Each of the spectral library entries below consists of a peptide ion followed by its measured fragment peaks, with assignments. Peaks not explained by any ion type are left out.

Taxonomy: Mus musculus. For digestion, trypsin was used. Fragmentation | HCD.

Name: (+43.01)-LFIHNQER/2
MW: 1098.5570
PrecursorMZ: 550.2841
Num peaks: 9
110.072 276 Imm-H
120.081 628 Imm-F
129.103 585 a1
157.097 255 b1
304.166 175 b2
342.165 567 y5^2
546.264 288 y4
683.322 999 y5
796.405 218 b6
Match confidence: 85%